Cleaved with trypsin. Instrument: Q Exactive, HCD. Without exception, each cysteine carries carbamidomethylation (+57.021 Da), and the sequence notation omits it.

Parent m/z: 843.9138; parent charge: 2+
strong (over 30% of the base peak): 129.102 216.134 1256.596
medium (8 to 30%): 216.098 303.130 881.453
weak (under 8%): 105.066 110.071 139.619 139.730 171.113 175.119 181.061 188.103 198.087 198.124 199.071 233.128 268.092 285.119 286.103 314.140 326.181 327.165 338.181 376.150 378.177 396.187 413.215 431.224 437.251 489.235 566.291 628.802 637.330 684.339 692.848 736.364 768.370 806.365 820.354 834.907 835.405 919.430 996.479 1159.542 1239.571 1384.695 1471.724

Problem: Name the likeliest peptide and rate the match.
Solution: SQSKPYDIMAEVYR
Reliability: very strong
Competing matches: none

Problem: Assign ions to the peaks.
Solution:
175.12	y1+
338.18	y2+
437.25	y3+
566.29	y4+
637.33	y5+
768.37	y6+
881.45	y7+
996.48	y8+
1159.54	y9+
1256.60	y10+
628.80	y10++
1384.70	y11+
692.85	y11++
1471.72	y12+
736.36	y12++
216.10	b2+
303.13	b3+
431.22	b4+
806.37	b7+
1239.57	y10-NH3+
684.34	y11-NH3++
198.09	b2-H2O+
199.07	b2-NH3+
285.12	b3-H2O+
286.10	b3-NH3+
413.22	b4-H2O+
188.10	a2+
834.91	prec-H2O++
198.12	SK-H2O internal
216.13	SK internal
376.15	PYD internal
489.24	PYDI internal
835.41	prec-H2O++ isotope

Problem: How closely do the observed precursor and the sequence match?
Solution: The calculated m/z comes out at 843.9114, for an error of +2.8 ppm.

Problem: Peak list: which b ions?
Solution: b2, b3, b4 and b7.

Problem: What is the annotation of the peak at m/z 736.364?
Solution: m/z 736.364, ion y12++, the last 12 residues (SKPYDIMAEVYR), charge 2+.

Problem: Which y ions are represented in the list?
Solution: y1, y2, y3, y4, y5, y6, y7, y8, y9, y10, y11 and y12.